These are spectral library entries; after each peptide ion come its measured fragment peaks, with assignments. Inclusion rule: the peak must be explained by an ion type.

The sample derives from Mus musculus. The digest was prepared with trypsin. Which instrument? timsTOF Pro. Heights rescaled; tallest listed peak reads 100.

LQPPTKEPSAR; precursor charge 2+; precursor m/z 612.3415
242.153=2 <b2>
430.241=1 <y4>
547.287=1 <y10-NH3++>
559.287=2 <y5>
788.419=2 <y7>
794.435=2 <b7>
885.478=7 <y8>
964.513=2 <y9-H2O>
982.533=100 <y9>
1223.676=55 <p>
Confidence: 99%

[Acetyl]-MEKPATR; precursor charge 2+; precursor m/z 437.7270
258.156=2 <y2-H2O>
259.141=7 <y2-NH3>
278.166=6 <y5-NH3++>
286.684=5 <y5++>
347.202=3 <y3>
351.197=3 <y6++>
427.228=3 <y4-NH3>
428.723=7 <p-H2O++>
444.258=100 <y4>
572.354=22 <y5>
701.398=9 <y6>
Confidence: 98%

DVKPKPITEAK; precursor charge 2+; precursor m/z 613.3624
448.243=2 <y4>
555.847=5 <y10++>
604.350=3 <p-H2O++>
658.381=8 <y6>
666.382=2 <int. PKPITE>
786.470=1 <y7>
865.517=2 <y8-H2O>
883.526=27 <y8>
994.599=1 <y9-NH3>
1008.575=3 <b9>
1011.623=15 <y9>
1079.609=1 <b10>
1225.716=100 <p>
Confidence: 99%

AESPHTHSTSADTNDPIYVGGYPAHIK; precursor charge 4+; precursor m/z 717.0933
397.252=11 <y3>
419.243=5 <int. PAHI>
424.190=6 <b8++>
517.884=13 <b15+++>
552.802=10 <y10++>
553.748=5 <b11++>
565.346=27 <y5>
709.802=8 <b14-H2O++>
728.411=6 <y6>
760.326=5 <b7>
785.432=34 <y7>
842.447=87 <y8>
872.377=8 <b17-H2O++>
930.401=11 <b9-H2O>
941.522=38 <y9>
948.430=6 <b9>
1104.584=13 <y10>
1221.525=5 <b12>
1314.724=13 <y12>
1436.605=13 <b14>
1534.616=17 <b15-NH3>
1551.628=100 <b15>
1630.661=16 <b16-H2O>
1648.680=71 <b16>
1761.761=30 <b17>
1924.816=16 <b18>
Confidence: 99%

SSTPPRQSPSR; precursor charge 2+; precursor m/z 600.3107
258.107=9 <b3-H2O>
470.234=5 <b5>
504.274=36 <y9-H2O++>
574.294=4 <y5>
591.306=5 <p-H2O++>
827.442=27 <y7>
924.504=100 <y8>
1025.552=57 <y9>
Confidence: 95%